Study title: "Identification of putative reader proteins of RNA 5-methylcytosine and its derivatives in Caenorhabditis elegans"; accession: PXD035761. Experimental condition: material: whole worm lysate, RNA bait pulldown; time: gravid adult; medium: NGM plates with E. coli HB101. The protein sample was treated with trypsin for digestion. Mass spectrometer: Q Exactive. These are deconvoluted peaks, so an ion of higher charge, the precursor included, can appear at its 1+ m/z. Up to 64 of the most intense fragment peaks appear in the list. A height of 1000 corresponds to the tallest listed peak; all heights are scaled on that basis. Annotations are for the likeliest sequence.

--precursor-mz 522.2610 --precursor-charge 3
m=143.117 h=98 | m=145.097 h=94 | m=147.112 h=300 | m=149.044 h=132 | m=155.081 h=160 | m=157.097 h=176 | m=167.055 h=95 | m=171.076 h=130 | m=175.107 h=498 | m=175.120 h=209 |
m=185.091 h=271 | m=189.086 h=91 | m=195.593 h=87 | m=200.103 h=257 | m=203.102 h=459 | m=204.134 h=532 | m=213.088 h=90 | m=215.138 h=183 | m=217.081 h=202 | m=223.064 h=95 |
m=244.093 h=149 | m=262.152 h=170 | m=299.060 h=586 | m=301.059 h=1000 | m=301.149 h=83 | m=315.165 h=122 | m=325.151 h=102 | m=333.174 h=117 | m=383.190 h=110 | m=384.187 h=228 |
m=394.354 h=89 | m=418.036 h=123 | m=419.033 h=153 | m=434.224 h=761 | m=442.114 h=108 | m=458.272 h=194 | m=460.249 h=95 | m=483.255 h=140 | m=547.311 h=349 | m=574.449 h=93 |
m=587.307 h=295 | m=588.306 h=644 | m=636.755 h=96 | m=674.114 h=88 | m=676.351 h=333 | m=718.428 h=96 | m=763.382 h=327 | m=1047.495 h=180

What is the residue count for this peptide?
Residue count: 16.

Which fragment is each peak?
147.11	y1 +K
204.13	y2 +G
333.17	y3 +E
434.22	y4 +T
547.31	y5 +I
676.35	y6 +E
763.38	y7 +S
203.10	b2 +TT
315.17	y3-H2O
185.09	b2-H2O
384.19	b5-H2O
483.26	b6-H2O
175.11	a2
171.08	internal TS-H2O
189.09	internal TS
200.10	internal AGA
215.14	internal IT
217.08	internal SE
301.15	internal TAGA

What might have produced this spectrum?
TTAGAVEATSEITEGK - high

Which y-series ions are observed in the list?
y1, y2, y3, y4, y5, y6 and y7.

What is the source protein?
Nop domain-containing protein (nol-58, O45012), residues 52 to 67.